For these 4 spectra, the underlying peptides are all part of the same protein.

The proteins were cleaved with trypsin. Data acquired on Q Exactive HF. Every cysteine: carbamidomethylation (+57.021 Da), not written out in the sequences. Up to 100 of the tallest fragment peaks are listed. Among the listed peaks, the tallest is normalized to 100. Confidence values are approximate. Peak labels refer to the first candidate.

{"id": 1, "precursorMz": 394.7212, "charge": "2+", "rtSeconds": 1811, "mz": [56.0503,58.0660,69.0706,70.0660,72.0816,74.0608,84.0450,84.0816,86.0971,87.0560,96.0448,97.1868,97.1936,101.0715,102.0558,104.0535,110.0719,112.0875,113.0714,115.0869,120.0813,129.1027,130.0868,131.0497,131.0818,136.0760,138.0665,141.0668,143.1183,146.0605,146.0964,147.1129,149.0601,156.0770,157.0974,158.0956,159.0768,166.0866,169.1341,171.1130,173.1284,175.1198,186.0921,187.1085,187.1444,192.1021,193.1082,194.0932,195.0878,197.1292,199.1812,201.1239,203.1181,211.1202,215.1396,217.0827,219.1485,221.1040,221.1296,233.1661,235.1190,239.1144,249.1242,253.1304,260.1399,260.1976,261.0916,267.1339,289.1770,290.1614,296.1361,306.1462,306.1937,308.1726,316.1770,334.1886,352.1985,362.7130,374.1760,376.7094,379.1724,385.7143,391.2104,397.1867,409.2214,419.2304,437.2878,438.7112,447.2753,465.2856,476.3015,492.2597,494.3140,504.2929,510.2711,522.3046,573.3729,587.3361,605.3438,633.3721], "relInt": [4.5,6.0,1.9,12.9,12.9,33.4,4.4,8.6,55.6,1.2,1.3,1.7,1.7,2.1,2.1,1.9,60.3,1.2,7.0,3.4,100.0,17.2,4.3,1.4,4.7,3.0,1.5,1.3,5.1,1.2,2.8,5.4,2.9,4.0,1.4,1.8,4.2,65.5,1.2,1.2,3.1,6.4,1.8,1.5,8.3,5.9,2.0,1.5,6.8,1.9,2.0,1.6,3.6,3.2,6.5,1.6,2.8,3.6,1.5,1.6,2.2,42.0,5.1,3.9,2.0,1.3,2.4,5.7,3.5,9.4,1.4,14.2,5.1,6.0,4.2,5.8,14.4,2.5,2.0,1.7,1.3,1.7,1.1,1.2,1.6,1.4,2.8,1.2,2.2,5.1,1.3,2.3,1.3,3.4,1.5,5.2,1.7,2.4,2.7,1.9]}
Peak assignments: {"y1": 166.0866, "y2": 267.1339, "b2": 239.1144, "b3": 352.1985, "b4": 465.2856, "b5": 522.3046, "y2-H2O": 249.1242, "y3-H2O": 306.1462, "y4-H2O": 419.2304, "b2-H2O": 221.1040, "b3-H2O": 334.1886, "b4-H2O": 447.2753, "b5-H2O": 504.2929, "b6-H2O": 605.3438, "a2": 211.1202, "a4": 437.2878, "parent-H2O++": 385.7143, "internal GT-CO": 131.0818, "internal GT-H2O": 141.0668, "internal IG-CO": 143.1183, "internal GT": 159.0768, "internal IG": 171.1130, "internal TI-CO": 187.1444, "internal TI-H2O": 197.1292, "internal TI": 215.1396, "imm(T)": 74.0608, "imm(L/I)": 86.0971, "imm(H)": 110.0719, "imm(F)": 120.0813}
Rank 1: HTIIGTF, 95%

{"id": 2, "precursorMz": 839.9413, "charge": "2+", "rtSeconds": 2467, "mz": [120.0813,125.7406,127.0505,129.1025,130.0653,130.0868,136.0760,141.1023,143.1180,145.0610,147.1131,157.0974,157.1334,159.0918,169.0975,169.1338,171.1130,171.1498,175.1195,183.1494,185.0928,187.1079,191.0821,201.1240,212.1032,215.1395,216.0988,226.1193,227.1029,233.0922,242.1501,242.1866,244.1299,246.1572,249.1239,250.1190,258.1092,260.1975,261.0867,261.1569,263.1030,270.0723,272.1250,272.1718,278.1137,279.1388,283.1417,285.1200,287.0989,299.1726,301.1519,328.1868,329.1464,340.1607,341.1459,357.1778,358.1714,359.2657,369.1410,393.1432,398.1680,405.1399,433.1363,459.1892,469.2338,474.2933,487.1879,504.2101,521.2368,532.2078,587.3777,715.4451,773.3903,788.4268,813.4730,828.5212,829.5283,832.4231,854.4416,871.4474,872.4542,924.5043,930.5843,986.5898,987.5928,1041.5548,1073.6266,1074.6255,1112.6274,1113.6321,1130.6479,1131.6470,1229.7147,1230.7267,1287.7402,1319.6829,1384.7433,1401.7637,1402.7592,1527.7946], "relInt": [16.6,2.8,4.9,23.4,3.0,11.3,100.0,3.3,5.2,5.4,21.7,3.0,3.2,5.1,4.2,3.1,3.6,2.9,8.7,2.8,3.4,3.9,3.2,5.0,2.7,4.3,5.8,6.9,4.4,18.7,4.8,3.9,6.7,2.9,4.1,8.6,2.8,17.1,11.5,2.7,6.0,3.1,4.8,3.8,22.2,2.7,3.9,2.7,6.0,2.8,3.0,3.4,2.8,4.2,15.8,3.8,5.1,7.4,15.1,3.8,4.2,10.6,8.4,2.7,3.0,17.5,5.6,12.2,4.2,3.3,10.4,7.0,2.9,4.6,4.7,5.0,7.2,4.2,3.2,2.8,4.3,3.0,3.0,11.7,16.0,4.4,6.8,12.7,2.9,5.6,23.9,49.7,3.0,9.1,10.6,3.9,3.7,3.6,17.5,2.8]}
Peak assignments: {"y1": 147.1131, "y2": 260.1975, "y3": 359.2657, "y4": 474.2933, "y5": 587.3777, "y7": 828.5212, "y9": 986.5898, "y10": 1073.6266, "y11": 1130.6479, "y12": 1229.7147, "y14": 1401.7637, "b2": 278.1137, "b3": 393.1432, "y1-H2O": 129.1025, "y1-NH3": 130.0868, "y2-H2O": 242.1866, "y11-H2O": 1112.6274, "y14-NH3": 1384.7433, "b2-NH3": 261.0867, "b4-NH3": 433.1363, "b5-NH3": 532.2078, "a2": 250.1190, "internal VGS-H2O": 226.1193, "internal VGS": 244.1299, "internal N(+0.98)GV": 272.1250, "internal NN(+0.98)G": 287.0989, "internal GVGS": 301.1519, "internal IDV": 328.1868, "internal N(+0.98)GVG": 329.1464, "internal QID": 357.1778, "imm(Y)": 136.0760}
Rank 1: YNN(+0.98)GVGSGTLQIDVLK, 98%

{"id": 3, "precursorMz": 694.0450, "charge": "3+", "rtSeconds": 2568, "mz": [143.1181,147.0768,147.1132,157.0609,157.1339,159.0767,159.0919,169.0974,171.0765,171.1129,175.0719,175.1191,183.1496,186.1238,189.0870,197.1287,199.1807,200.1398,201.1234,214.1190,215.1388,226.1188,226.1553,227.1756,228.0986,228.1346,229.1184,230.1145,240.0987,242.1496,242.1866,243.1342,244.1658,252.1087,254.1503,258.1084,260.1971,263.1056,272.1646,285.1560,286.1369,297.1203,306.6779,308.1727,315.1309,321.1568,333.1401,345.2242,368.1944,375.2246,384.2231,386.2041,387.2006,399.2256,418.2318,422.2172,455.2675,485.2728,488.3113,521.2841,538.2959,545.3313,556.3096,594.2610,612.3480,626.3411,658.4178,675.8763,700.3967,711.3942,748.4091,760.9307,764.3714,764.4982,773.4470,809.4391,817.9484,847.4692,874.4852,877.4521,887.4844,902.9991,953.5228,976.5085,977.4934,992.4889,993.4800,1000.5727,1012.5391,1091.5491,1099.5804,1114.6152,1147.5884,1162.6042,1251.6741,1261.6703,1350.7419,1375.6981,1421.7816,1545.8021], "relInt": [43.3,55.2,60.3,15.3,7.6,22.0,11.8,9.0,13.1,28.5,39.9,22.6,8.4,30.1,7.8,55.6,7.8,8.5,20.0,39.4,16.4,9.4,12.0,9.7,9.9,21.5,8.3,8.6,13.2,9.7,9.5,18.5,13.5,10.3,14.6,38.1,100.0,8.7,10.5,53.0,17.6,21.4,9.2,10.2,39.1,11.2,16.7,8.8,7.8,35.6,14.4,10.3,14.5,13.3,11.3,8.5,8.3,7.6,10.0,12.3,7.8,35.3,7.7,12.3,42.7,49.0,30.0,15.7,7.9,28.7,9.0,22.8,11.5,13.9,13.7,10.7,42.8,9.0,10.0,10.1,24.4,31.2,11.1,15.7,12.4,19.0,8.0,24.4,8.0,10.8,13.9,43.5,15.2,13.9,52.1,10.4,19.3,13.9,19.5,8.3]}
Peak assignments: {"y1": 147.1132, "y2": 260.1971, "y3": 375.2246, "y4": 488.3113, "y5": 545.3313, "y6": 658.4178, "y7": 773.4470, "y8": 887.4844, "y9": 1000.5727, "y10": 1114.6152, "y11": 1251.6741, "y11++": 626.3411, "y12": 1350.7419, "y12++": 675.8763, "y13": 1421.7816, "y13++": 711.3942, "y14++": 760.9307, "y15++": 817.9484, "y16++": 874.4852, "y17++": 902.9991, "y18++": 953.5228, "b2": 175.0719, "b4": 333.1401, "y2-H2O": 242.1866, "y15-NH3++": 809.4391, "b2-H2O": 157.0609, "b3-H2O": 258.1084, "b4-H2O": 315.1309, "a2": 147.0768, "internal GI-CO": 143.1181, "internal TG": 159.0767, "internal ST-H2O": 171.0765, "internal GI": 171.1129, "internal NV-CO": 186.1238, "internal ST": 189.0870, "internal IN-CO": 200.1398, "internal DL-CO": 201.1234, "internal NV": 214.1190, "internal IN": 228.1346, "internal DL": 229.1184, "internal HN": 252.1087, "internal GIN": 285.1560, "internal AVH": 308.1727, "internal GINV": 384.2231, "internal TGIN": 386.2041, "internal DLGI": 399.2256, "internal AVHN": 422.2172}
Rank 1: SSTGINVAVHNLNDLGIDIK, 99%

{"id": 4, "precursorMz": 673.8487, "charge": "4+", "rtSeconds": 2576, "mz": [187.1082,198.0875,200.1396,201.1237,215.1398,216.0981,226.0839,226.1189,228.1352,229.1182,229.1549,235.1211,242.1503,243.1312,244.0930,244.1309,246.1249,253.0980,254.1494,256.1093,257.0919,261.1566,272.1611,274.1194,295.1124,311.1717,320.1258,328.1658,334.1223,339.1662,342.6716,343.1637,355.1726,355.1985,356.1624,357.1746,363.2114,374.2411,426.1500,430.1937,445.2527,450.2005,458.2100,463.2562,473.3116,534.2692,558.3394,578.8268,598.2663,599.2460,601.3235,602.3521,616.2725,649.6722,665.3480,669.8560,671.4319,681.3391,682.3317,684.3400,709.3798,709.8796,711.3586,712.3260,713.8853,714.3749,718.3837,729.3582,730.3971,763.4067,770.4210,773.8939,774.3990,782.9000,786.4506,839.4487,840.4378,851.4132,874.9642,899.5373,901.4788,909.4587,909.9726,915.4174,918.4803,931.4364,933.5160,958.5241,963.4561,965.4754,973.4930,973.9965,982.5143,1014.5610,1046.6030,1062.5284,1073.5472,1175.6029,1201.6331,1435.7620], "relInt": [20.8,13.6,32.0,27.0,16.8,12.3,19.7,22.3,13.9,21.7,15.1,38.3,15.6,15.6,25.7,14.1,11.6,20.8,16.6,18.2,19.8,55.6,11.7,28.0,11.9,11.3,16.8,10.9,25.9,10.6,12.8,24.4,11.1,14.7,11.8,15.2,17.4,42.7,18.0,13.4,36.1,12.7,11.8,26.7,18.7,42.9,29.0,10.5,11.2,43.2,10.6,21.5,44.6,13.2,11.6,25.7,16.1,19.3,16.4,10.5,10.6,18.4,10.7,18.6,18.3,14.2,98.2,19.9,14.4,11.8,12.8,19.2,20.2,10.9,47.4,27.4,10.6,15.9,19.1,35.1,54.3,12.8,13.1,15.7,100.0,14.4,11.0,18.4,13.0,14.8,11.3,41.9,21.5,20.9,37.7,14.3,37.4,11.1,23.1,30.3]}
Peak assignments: {"y2": 261.1566, "y3": 374.2411, "y4": 473.3116, "y5": 602.3521, "y8": 958.5241, "y9": 1073.5472, "y10": 1201.6331, "y10++": 601.3235, "y11++": 669.8560, "y12": 1435.7620, "y12++": 718.3837, "y13++": 782.9000, "y14++": 839.4487, "y15++": 874.9642, "y16++": 918.4803, "y17++": 982.5143, "b2": 274.1194, "b5": 616.2725, "b6": 729.3582, "y2-NH3": 244.1309, "y12-H2O++": 709.3798, "y12-NH3++": 709.8796, "y13-H2O++": 773.8939, "y13-NH3++": 774.3990, "y16-NH3++": 909.9726, "y17-H2O++": 973.4930, "y17-NH3++": 973.9965, "b2-H2O": 256.1093, "b3-H2O": 355.1726, "b5-H2O": 598.2663, "b5-NH3": 599.2460, "b6-H2O": 711.3586, "b6-NH3": 712.3260, "a2": 246.1249, "internal SV": 187.1082, "internal QS-H2O": 198.0875, "internal NI-CO": 200.1396, "internal VE-CO": 201.1237, "internal QS": 216.0981, "internal EN-H2O": 226.0839, "internal NI": 228.1352, "internal VE": 229.1182, "internal PH": 235.1211, "internal IQ": 242.1503, "internal EN": 244.0930, "internal SAL-H2O": 254.1494, "internal SAL": 272.1611, "internal ENI-H2O": 339.1662, "internal VEN": 343.1637, "internal ENI": 357.1746, "internal SVEN": 430.1937}
Rank 1: WSVENIQSALEPHKN(+0.98)DIQEVLNK, 95%

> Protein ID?
Apolipophorins (Q9U943, Locusta migratoria).